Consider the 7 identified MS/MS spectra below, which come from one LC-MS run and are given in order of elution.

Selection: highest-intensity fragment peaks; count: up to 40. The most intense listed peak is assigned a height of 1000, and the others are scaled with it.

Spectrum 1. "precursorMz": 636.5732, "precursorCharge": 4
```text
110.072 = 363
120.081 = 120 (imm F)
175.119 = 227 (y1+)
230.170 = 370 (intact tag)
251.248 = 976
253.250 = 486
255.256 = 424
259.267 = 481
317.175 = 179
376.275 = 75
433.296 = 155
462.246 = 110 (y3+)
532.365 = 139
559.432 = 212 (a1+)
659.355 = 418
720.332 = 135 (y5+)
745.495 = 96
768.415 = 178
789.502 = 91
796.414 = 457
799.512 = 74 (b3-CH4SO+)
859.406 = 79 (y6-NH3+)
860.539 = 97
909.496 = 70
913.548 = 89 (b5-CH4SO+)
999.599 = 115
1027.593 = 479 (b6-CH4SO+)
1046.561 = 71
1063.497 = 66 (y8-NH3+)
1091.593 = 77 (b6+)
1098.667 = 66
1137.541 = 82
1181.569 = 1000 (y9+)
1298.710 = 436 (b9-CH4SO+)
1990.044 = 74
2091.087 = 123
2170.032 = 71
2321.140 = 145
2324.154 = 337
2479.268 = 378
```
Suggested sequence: (+229.16)-K(+229.16)M(+15.99)EGGNVGDTGFREETWR, 90%
Elemental formula: C103[13C]8H173N29[15N]2O35S
Probable second peptide in the scan: (+229.16)-LSGGDHIHAGTVVGK(+229.16) [z=3] - 376.28 (y1+); 433.30 (y2+); 532.37 (y3+); 659.36 (b5+); 789.50 (y6+); 796.41 (b6+); 860.54 (y7+); 909.50 (b7+); 1046.56 (b8+)

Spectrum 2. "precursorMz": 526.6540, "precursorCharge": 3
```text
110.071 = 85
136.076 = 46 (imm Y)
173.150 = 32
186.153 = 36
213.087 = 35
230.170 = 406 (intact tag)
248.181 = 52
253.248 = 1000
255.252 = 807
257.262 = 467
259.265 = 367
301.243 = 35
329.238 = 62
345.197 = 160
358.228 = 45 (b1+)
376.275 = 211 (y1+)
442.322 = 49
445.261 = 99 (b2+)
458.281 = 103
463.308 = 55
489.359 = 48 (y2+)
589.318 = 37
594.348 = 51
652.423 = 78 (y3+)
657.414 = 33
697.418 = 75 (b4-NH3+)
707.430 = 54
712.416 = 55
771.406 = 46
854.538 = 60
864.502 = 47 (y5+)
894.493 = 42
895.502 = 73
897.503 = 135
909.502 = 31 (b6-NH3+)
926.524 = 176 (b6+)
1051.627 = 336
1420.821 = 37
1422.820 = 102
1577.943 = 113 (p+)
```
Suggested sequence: (+229.16)-QSLRPDYIK(+229.16), 90%
Elemental formula: C66[13C]8H122N16[15N]2O19

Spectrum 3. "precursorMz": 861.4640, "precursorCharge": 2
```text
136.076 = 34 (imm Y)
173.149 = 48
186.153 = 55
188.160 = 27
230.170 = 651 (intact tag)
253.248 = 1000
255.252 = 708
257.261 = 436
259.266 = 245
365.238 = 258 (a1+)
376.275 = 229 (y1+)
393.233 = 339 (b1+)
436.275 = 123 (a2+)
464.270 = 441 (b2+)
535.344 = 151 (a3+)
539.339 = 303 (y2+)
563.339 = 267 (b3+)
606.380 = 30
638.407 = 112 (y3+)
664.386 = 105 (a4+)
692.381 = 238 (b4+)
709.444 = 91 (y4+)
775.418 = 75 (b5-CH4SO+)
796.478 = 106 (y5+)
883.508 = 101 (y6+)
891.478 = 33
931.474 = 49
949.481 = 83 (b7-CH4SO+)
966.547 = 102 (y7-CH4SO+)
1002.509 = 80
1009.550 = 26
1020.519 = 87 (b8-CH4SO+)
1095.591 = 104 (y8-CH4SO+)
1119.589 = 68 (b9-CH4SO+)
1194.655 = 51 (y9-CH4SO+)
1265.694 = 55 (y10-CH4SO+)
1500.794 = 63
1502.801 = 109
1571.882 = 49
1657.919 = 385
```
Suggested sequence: (+229.16)-YAVEM(+15.99)SSAVYK(+229.16), 99%
Elemental formula: C72[13C]8H126N14[15N]2O23S

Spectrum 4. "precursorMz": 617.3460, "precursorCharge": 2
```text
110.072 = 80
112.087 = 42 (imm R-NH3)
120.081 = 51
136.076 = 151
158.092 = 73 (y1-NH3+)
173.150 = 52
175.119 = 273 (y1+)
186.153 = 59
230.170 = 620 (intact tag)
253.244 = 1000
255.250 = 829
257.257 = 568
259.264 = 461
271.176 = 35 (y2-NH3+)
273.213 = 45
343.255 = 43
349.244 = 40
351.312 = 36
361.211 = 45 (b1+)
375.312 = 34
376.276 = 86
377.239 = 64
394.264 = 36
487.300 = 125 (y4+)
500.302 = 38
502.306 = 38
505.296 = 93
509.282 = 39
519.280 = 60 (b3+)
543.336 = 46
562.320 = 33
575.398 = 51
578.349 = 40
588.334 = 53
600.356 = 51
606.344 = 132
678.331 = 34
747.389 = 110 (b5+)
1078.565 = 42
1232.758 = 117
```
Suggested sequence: (+229.16)-MASIDAQLR, 90%
Elemental formula: C49[13C]4H93N14[15N]O16S

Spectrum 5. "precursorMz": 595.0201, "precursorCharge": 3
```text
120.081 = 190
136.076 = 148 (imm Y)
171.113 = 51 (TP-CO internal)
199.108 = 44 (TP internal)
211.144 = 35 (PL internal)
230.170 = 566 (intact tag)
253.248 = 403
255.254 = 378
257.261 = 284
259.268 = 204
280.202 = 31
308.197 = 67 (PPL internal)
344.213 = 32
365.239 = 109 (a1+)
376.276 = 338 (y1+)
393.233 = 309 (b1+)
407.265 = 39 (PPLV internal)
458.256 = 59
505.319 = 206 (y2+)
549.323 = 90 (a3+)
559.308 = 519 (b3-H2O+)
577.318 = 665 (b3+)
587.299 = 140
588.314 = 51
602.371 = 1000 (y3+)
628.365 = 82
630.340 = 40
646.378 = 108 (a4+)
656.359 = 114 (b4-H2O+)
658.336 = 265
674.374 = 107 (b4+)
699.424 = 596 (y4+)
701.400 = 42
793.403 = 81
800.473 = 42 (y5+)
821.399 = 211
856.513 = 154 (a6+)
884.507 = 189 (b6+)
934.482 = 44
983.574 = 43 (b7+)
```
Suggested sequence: (+229.16)-YPSPPLVTPPEK(+229.16), 99%
Elemental formula: C79[13C]8H137N15[15N]2O22

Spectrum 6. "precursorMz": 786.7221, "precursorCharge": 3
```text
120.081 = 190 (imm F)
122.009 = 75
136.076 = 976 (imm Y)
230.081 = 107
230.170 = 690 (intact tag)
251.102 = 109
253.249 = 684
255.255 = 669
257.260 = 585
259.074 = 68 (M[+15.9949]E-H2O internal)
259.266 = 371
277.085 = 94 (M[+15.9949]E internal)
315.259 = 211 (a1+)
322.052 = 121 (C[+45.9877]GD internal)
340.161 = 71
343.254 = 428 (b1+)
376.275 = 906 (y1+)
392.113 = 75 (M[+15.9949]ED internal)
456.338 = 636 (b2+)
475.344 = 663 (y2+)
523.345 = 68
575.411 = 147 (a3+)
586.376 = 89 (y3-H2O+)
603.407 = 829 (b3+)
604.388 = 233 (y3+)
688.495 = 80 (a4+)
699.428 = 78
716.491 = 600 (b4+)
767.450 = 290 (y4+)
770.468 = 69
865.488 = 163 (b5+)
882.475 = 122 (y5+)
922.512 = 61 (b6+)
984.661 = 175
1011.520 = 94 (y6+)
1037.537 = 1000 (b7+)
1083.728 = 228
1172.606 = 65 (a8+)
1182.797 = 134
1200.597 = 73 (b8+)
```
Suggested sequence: [+229.1629]-ILFIC[+45.9877]GDYM[+15.9949]EDYEVK[+229.1629], 90%

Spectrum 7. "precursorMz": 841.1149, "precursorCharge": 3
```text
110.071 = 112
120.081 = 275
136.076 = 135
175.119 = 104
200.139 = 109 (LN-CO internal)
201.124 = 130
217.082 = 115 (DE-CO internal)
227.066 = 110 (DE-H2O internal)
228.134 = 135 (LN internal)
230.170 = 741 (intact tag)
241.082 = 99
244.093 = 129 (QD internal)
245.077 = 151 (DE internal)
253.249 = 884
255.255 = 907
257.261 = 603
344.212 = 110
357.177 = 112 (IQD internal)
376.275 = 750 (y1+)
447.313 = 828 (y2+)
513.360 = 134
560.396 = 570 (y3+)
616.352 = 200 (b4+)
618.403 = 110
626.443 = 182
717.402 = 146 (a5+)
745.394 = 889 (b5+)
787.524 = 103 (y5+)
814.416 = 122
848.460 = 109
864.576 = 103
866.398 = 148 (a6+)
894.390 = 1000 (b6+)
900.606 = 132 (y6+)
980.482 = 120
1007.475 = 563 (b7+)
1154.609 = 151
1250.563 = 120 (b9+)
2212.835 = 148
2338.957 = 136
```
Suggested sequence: [+229.1629]-SIGEEC[+45.9877]IQDEELLNLLAK[+229.1629], 90%

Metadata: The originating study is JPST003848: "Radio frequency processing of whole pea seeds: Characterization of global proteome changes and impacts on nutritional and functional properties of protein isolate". The sample material stems from Lathyrus oleraceus subsp. oleraceus. Digestion protease: trypsin. The spectra were recorded on Q Exactive.